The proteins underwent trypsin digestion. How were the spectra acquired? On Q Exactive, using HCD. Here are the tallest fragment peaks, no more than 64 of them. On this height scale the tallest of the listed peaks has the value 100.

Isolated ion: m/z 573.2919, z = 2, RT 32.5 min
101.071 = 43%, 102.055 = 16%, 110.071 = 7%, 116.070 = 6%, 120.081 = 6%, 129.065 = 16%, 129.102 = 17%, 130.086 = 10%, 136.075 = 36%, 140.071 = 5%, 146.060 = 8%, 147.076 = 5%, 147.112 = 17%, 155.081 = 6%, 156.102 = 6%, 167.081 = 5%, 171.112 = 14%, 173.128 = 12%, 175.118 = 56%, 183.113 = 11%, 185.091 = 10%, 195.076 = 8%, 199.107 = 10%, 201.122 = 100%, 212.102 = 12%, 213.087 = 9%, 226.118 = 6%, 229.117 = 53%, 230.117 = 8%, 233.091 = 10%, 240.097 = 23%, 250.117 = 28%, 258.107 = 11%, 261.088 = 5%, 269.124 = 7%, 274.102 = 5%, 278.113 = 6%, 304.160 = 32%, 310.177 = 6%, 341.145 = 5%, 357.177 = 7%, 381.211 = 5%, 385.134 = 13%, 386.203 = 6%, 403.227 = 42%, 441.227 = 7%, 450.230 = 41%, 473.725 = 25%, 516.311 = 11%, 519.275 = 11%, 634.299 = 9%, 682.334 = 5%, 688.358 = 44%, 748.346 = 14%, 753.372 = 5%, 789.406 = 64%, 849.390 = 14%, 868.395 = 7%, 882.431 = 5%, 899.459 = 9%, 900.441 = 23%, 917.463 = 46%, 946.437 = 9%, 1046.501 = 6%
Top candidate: VEQTDGLVER [confident, 99%]
Mass error: -2.8 ppm | Share of listed intensity explained: 60% | Order taken from the database: D5-G6
Ions assigned:
101.071 imm(Q)
102.055 imm(E)
171.112 int GL
175.118 y1
201.122 a2
229.117 b2
240.097 int EQ-H2O
258.107 int EQ
274.102 int TDG
304.160 y2
357.177 b3
386.203 y3-NH3
403.227 y3
450.230 y8-H2O 2+
516.311 y4
688.358 y6
789.406 y7
899.459 y8-H2O
900.441 y8-NH3
917.463 y8
1046.501 y9